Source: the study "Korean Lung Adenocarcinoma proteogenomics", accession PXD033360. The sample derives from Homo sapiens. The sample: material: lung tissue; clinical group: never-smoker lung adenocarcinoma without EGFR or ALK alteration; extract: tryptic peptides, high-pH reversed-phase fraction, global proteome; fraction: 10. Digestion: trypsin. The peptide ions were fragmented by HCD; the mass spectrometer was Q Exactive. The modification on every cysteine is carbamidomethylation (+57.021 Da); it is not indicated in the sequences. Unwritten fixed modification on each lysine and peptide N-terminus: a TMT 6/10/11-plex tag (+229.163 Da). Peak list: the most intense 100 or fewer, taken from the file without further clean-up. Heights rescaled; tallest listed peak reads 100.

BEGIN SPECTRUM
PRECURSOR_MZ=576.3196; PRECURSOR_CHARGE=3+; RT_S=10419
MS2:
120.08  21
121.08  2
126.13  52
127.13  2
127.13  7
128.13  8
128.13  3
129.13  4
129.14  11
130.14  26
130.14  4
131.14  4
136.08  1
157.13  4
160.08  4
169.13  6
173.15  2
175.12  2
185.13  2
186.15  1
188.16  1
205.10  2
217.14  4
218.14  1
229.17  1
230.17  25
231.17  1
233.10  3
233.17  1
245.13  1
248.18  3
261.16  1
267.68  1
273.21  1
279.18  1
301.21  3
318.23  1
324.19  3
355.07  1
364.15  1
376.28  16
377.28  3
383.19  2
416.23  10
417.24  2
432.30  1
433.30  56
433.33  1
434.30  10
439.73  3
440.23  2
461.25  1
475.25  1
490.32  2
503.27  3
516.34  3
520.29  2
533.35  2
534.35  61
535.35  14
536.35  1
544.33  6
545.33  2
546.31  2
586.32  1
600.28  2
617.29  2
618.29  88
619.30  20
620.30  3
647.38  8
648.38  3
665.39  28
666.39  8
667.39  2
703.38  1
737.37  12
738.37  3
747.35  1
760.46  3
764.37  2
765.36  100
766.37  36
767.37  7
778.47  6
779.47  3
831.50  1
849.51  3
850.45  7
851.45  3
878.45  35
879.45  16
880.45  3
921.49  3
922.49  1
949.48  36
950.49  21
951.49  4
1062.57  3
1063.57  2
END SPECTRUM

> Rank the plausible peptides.
  ADSDFLALMTGK | 99%

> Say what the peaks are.
  765.36 b5
  618.29 b4
  534.35 y3
  433.30 y2
  126.13 reporter
  949.48 b7
  766.37 b5 isotope
  878.45 b6
  665.39 y4
  130.14 reporter
  230.17 intact tag
  950.49 b7 isotope
  120.08 immonium F
  619.30 b4 isotope
  879.45 b6 isotope
  376.28 y1
  535.35 y3 isotope
  737.37 a5
  129.14 reporter
  416.23 b2
  434.30 y2 isotope
  128.13 reporter
  647.38 y4-H2O
  666.39 y4 isotope
  850.45 a6
  767.37 b5 2nd isotope
  127.13 reporter
  778.47 y5
  129.13 reporter
  951.49 b7 2nd isotope
  130.14 reporter
  131.14 reporter
  157.13 LA-CO internal
  217.14 LM-CO internal
  921.49 a7
  620.30 b4 2nd isotope
  851.45 a6 isotope
  324.19 y4-H2O^2+
  301.21 b1
  503.27 b3
  760.46 y5-H2O
  738.37 a5 isotope
  779.47 y5 isotope
  648.38 y4-H2O isotope
  1062.57 b8
  377.28 y1 isotope
  880.45 b6 2nd isotope
  516.34 y3-H2O
  849.51 y6
  128.13 reporter
  233.10 MT internal
  127.13 reporter
  600.28 b4-H2O
  185.13 LA internal
  205.10 MT-CO internal
  121.08 immonium F isotope
  417.24 b2 isotope
  1063.57 b8 isotope
  245.13 LM internal
  831.50 y6-H2O
  536.35 y3 2nd isotope
  231.17 intact tag isotope
  922.49 a7 isotope
  747.35 b5-H2O
  267.68 y3^2+
  261.16 FL internal
  273.21 a1
  218.14 LM-CO internal isotope
  233.17 FL-CO internal

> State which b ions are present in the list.
b1, b2, b3, b4, b5, b6, b7 and b8.